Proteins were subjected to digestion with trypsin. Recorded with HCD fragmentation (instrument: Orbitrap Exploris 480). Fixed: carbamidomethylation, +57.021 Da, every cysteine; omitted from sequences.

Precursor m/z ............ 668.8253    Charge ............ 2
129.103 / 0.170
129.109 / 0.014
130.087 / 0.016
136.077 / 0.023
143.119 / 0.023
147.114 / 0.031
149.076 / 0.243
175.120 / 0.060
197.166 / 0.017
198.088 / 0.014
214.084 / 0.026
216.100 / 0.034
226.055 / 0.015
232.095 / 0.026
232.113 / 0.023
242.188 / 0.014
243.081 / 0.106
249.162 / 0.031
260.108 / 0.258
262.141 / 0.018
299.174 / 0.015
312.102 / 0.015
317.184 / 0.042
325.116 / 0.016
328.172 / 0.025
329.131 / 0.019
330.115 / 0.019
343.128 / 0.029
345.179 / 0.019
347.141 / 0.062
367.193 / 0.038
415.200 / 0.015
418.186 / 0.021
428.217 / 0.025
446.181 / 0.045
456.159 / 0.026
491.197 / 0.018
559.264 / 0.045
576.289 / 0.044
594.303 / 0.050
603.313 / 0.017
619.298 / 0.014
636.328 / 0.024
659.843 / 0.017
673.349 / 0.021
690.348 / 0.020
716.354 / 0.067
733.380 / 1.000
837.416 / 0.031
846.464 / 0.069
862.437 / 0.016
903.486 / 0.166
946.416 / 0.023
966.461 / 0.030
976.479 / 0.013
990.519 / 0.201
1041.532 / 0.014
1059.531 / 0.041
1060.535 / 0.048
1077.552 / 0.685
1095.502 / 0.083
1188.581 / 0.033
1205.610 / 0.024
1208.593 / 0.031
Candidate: MQSSGIPN(-nh3)GGHIR 0.70 / none of these 0.30
Fragment assignments: 175.120 (y1), 198.088 (QS-H2O internal), 214.084 (SSG-H2O internal), 216.100 (QS internal), 232.095 (SSG internal), 232.113 (a2), 243.081 (b2-NH3), 260.108 (b2), 329.131 (b3-H2O), 330.115 (b3-NH3), 345.179 (SSGI internal), 347.141 (b3), 367.193 (y7++), 446.181 (PN(-nh3)GGH internal), 491.197 (b5), 559.264 (PN(-nh3)GGHI internal), 594.303 (y12-H2O++), 603.313 (y12++), 619.298 (y6-NH3), 636.328 (y6), 716.354 (y7-NH3), 733.380 (y7), 846.464 (y8), 903.486 (y9), 990.519 (y10), 1059.531 (y11-H2O), 1060.535 (y11-NH3), 1077.552 (y11), 1188.581 (y12-NH3), 1205.610 (y12)